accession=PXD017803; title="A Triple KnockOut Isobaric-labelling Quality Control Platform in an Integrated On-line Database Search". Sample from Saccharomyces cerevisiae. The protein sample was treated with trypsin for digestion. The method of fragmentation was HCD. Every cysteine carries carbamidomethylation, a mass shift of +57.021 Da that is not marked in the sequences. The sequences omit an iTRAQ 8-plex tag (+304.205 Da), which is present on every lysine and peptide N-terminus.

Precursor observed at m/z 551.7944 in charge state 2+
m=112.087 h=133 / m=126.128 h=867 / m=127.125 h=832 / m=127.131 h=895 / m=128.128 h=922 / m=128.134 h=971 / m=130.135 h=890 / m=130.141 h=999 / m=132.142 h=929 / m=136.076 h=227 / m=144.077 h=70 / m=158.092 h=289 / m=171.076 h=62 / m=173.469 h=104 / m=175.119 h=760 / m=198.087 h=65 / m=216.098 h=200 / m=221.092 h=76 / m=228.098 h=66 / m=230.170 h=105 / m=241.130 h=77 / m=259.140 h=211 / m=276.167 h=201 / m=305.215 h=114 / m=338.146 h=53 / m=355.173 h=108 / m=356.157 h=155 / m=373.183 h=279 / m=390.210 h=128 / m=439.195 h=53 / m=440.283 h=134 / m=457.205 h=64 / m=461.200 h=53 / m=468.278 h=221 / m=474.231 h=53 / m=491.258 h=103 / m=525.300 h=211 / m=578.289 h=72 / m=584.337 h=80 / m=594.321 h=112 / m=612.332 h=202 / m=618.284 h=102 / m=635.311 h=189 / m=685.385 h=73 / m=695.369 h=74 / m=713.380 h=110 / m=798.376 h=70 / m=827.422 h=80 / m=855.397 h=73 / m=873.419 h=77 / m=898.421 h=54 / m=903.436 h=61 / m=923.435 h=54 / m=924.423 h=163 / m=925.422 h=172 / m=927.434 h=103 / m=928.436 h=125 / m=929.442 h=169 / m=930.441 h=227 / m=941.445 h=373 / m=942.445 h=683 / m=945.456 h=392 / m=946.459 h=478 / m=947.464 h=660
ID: YGSTNTR (99%)
Mods: only the fixed ones
Molecular formula: C39[13C]7H75N14[15N]O16
Theoretical neutral mass: 1101.5721 Da
Precursor mass error: +1.9 ppm
Cleavages seen: 6 of 6
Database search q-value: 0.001
Protein's organism: Saccharomyces cerevisiae
Fragment annotation:
immonium R-NH3	112.087
immonium Y	136.076
y1-NH3	158.092
y1	175.119
y2-NH3	259.140
y2	276.167
cleaved tag	305.215
y3-NH3	373.183
y3	390.210
a1	440.283
b1	468.278
y4-NH3	474.231
y4	491.258
b2	525.300
y5	578.289
a3	584.337
b3-H2O	594.321
b3	612.332
y6-NH3	618.284
y6	635.311
a4	685.385
b4-H2O	695.369
b4	713.380
b5	827.422